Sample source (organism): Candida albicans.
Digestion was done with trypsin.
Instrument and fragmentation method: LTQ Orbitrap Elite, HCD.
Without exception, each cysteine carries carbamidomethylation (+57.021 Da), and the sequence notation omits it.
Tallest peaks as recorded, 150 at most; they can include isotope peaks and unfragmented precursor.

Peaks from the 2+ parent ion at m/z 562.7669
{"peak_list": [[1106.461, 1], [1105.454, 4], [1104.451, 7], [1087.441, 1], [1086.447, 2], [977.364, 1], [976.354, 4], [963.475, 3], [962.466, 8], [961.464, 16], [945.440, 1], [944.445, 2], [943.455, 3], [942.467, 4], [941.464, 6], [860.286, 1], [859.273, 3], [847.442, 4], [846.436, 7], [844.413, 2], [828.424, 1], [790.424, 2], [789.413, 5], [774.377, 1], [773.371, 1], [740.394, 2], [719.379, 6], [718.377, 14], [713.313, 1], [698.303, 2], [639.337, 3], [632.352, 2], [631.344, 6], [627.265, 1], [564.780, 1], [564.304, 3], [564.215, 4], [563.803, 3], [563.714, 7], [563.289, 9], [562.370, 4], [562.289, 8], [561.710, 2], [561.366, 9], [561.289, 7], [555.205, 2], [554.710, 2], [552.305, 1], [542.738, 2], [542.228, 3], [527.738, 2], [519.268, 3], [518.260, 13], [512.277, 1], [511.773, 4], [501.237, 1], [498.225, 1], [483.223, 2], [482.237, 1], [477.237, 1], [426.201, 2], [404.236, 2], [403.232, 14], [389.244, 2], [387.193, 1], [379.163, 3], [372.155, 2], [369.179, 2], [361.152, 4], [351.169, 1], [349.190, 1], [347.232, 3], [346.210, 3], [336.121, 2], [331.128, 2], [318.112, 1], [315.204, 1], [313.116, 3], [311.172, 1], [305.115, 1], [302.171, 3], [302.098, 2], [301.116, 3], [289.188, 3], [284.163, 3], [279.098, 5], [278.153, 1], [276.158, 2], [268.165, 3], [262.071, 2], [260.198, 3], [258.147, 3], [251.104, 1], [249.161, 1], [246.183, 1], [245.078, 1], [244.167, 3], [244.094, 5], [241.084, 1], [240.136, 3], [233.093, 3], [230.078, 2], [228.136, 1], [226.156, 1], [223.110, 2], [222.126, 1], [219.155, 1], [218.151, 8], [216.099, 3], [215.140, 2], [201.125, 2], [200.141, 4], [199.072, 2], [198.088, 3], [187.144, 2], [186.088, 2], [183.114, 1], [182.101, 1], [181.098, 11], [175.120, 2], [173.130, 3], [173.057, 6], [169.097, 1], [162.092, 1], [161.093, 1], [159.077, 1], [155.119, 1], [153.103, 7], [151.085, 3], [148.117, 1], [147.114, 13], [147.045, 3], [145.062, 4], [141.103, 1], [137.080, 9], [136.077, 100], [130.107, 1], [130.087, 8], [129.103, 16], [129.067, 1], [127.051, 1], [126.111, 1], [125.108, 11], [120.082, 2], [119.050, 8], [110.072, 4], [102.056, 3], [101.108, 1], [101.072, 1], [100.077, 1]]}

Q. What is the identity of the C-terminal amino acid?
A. Lysine, written K.

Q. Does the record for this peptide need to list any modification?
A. Yes, it has deamidation on N2.

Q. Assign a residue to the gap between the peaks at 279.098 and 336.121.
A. Here the gap is 57.023, a match for glycine (G) with its residue mass of 57.021.

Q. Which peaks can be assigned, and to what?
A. [(147.11, "y1+ +K"), (218.15, "y2+ +A"), (289.19, "y3+ +A"), (346.21, "y4+ +G"), (403.23, "y5+ +G"), (518.26, "y6+ +D"), (631.34, "y7+ +I"), (718.38, "y8+ +S"), (789.41, "y9+ +A"), (846.44, "y10+ +G"), (961.46, "y11+ +N[+0.9840]"), (279.10, "b2+ +YN[+0.9840]"), (336.12, "b3+ +G"), (129.10, "y1-H2O+"), (130.09, "y1-NH3+"), (200.14, "y2-H2O+"), (201.13, "y2-NH3+"), (501.24, "y6-NH3+"), (828.42, "y10-H2O+"), (943.46, "y11-H2O+"), (944.45, "y11-NH3+"), (262.07, "b2-NH3+"), (318.11, "b3-H2O+"), (251.10, "a2+"), (101.07, "int(GA-CO)"), (129.07, "int(GA)"), (145.06, "int(N[+0.9840]G-CO)"), (159.08, "int(AS)"), (173.06, "int(N[+0.9840]G)"), (186.09, "int(GGA)"), (198.09, "int(GAS-H2O)"), (216.10, "int(GAS)"), (230.08, "int(DGG)"), (244.09, "int(N[+0.9840]GA)"), (301.12, "int(DGGA)"), (331.13, "int(N[+0.9840]GAS)"), (101.11, "immonium K"), (136.08, "immonium Y"), (130.11, "y1-H2O+ isotope"), (137.08, "immonium Y isotope"), (148.12, "y1+ isotope"), (219.16, "y2+ isotope"), (404.24, "y5+ isotope"), (519.27, "y6+ isotope"), (632.35, "y7+ isotope"), (719.38, "y8+ isotope"), (790.42, "y9+ isotope"), (847.44, "y10+ isotope"), (945.44, "y11-NH3+ isotope"), (962.47, "y11+ isotope"), (963.48, "y11+ 2nd isotope")]

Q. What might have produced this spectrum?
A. YN[+0.9840]GASIDGGAAK - 99%

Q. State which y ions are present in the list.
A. y1, y2, y3, y4, y5, y6, y7, y8, y9, y10 and y11.